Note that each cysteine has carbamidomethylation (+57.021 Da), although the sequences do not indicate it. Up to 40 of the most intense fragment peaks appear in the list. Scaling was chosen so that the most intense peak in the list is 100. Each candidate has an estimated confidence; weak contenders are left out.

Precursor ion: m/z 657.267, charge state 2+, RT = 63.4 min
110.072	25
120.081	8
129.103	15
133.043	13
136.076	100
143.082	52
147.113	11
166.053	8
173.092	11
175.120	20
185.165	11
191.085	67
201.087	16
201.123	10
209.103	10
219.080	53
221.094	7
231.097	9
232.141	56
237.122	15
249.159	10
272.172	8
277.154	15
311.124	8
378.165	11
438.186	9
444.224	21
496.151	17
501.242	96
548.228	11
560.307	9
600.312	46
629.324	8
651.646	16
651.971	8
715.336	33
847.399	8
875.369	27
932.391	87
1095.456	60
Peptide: SMYGCDVGPDGR
Assignment confidence: firm
Close rivals: none
Molecular formula: C52H80N16O20S2
Calculated monoisotopic mass: 1312.5176 Da
Intensity explained: 71%
Bonds covered: 9 of 11
Species: Homo sapiens
Neutral mass: 1312.519 Da
Residues whose order the peaks leave open: S1-M2, P9-D10
Explained peaks:
110.072	25 "?"
120.081	8 "?"
129.103	15 "?"
133.043	13 "imm. C(cam)"
136.076	100 "imm. Y"
143.082	52 "?"
147.113	11 "?"
166.053	8 "?"
173.092	11 "?"
175.120	20 "y1"
185.165	11 "?"
191.085	67 "a2"
201.087	16 "?"
201.123	10 "?"
209.103	10 "?"
219.080	53 "b2"
221.094	7 "internal YG"
231.097	9 "?"
232.141	56 "y2"
237.122	15 "?"
249.159	10 "?"
272.172	8 "?"
277.154	15 "?"
311.124	8 "?"
378.165	11 "?"
438.186	9 "y8²⁺"
444.224	21 "y4"
496.151	17 "internal YGCD"
501.242	96 "y5"
548.228	11 "y10²⁺"
560.307	9 "?"
600.312	46 "y6"
629.324	8 "?"
651.646	16 "?"
651.971	8 "?"
715.336	33 "y7"
847.399	8 "?"
875.369	27 "y8"
932.391	87 "y9"
1095.456	60 "y10"

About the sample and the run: The sample was sourced from Homo sapiens. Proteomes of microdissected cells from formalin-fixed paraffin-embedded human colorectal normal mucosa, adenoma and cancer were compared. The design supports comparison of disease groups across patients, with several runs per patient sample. Conditions of this sample: material: colorectal tissue, microdissected cells (FFPE); clinical group: normal mucosa. Fragmentation: HCD.